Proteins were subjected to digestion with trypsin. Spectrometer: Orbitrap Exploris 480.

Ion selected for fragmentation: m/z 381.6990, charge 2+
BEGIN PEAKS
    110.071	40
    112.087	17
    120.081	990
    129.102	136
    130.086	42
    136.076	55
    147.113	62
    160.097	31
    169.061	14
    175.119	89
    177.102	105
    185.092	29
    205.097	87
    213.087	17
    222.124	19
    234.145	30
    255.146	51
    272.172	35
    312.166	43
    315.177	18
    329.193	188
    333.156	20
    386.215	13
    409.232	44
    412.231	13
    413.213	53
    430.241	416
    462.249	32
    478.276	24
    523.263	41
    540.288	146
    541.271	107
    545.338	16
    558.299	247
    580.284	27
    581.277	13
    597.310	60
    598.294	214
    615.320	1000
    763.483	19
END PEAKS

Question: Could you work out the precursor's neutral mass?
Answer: From (m/z − 1.00728) × 2 we get 761.383 Da.

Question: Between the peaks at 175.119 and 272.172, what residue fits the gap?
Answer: The interval measures 97.053 and matches proline (P), residue mass 97.053.

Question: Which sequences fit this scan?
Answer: FGQTGPR (99%)

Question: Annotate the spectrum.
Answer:
y1 175.119
y2 272.172
y3 329.193
y4 430.241
y5 558.299
y6 615.320
b2 205.097
b3 333.156
y2-NH3 255.146
y3-NH3 312.166
y4-H2O 412.231
y4-NH3 413.213
y5-H2O 540.288
y5-NH3 541.271
y6-H2O 597.310
y6-NH3 598.294
a2 177.102
imm. R-NH3 112.087
imm. F 120.081

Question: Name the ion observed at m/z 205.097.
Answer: The peak at m/z 205.097 is b2: the first 2 residues (FG), charge 1+.

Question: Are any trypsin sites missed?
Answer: No site was missed.

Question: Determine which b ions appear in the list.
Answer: b2 and b3.

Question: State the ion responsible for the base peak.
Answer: m/z 615.320 is assigned as y6, that is, the last 6 residues (GQTGPR), charge 1+.